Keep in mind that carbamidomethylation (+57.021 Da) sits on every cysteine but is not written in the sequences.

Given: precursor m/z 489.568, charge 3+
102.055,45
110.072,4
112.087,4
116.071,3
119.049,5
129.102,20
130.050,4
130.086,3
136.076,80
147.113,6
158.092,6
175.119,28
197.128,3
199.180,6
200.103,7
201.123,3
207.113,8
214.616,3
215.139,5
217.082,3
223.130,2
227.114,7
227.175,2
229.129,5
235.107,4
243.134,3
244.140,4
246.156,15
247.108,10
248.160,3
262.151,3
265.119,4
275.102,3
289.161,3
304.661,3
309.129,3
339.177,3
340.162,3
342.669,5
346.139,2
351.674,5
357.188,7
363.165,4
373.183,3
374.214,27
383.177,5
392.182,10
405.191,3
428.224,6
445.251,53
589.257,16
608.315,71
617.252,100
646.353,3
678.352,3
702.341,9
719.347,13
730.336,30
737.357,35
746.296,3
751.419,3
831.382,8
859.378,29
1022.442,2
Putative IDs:
1. SREDEIEYAQAR	very high
PTMs: none | Molecular formula: C60H95N19O24 | Theoretical neutral mass: 1465.6797 Da | Share of listed intensity explained: 83% | Precursor neutral mass: 1465.682 Da
Assignments:
y1: 175.119
y2: 246.156
y3: 374.214
y4: 445.251
y4^2+: 223.130
y5: 608.315
y5^2+: 304.661
y6: 737.357
b2: 244.140
b3: 373.183
b5: 617.252
b5^2+: 309.129
b6: 730.336
b7: 859.378
b8: 1022.442
y1-NH3: 158.092
y2-NH3: 229.129
y3-NH3: 357.188
y4-NH3: 428.224
y4-NH3^2+: 214.616
y6-H2O: 719.347
b2-NH3: 227.114
a5: 589.257
a6: 702.341
a7: 831.382
internal AQ: 200.103
internal YA-CO: 207.113
internal EI-CO: 215.139
internal YA: 235.107
internal EI: 243.134
internal YAQ: 363.165
immonium E: 102.055
immonium R-NH3: 112.087
immonium Y: 136.076

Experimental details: Conditions of this sample: organism: SEM1b microbial consortium (Ruminiclostridium thermocellum, Coprothermobacter proteolyticus, Methanothermobacter thermautotrophicus and others); material: cells from culture; medium: spruce cellulose medium; time: 23 h. Cleavage enzyme: trypsin. Fragmentation: HCD; instrument: Q Exactive.